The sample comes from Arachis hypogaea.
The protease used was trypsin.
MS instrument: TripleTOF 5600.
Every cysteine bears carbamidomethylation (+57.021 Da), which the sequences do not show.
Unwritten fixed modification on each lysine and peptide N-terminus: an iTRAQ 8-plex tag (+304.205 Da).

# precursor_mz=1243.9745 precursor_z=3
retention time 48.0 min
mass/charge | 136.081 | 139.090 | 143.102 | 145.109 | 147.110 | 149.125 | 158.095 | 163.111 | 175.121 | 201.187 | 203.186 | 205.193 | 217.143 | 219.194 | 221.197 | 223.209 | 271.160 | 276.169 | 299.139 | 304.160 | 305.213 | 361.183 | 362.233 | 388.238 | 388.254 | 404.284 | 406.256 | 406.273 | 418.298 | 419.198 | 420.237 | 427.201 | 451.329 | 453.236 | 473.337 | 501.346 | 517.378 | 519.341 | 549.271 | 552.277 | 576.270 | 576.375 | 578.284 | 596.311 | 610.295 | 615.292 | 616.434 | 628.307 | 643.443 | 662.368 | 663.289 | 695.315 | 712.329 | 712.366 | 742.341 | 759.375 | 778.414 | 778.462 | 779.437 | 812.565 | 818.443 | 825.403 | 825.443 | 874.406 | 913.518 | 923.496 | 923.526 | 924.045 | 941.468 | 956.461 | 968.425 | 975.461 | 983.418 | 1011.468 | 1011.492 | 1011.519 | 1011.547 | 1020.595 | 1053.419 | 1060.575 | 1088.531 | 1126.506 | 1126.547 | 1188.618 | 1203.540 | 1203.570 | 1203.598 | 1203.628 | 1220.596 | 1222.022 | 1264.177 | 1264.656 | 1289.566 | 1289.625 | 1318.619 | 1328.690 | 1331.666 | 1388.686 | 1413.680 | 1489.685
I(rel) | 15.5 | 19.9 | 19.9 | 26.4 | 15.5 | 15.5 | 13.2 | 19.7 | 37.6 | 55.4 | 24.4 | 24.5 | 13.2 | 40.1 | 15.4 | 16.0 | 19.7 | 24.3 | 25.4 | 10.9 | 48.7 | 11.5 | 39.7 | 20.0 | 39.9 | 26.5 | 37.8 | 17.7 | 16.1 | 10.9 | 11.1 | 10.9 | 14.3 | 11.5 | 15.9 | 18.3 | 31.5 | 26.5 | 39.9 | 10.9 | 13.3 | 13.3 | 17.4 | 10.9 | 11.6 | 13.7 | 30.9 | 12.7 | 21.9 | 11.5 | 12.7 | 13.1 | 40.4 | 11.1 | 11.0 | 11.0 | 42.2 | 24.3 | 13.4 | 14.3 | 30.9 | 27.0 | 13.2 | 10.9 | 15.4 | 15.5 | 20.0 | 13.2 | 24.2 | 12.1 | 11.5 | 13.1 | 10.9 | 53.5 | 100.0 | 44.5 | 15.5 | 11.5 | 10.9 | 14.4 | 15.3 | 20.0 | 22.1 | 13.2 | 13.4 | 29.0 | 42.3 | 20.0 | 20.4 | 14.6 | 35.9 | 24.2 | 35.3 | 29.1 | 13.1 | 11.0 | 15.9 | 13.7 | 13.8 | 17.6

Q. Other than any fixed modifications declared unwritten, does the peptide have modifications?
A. No, none to report.

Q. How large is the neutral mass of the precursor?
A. 3728.902 Da = 3 × (m/z − 1.00728).

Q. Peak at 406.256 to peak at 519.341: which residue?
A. Subtraction gives 113.085, which matches the residue mass of leucine or isoleucine (L/I) (113.084).

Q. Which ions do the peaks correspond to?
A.
y1	175.121
y2	276.169
y5	549.271
y6	712.329
y7	825.403
y8	1011.492
y9	1126.506
y10	1289.566
y12	1489.685
y19++	1264.177
b1	406.256
b2	519.341
b3	576.375
b5	778.414
b8	1203.570
b9++	818.443
b11++	923.526
y1-NH3	158.095
b6-H2O	923.496
int(KPL)	643.443
whole tag	305.213

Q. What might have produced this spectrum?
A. TIGSDYFDKPLPNSPTVYDWLYSGETR
Confidence in the match: confident, 99%

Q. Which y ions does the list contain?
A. y1, y2, y5, y6, y7, y8, y9, y10, y12 and y19.

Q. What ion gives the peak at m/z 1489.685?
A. m/z 1489.685: y12, the last 12 residues (TVYDWLYSGETR), charge 1+.

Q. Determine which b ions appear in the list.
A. b1, b2, b3, b5, b8, b9 and b11.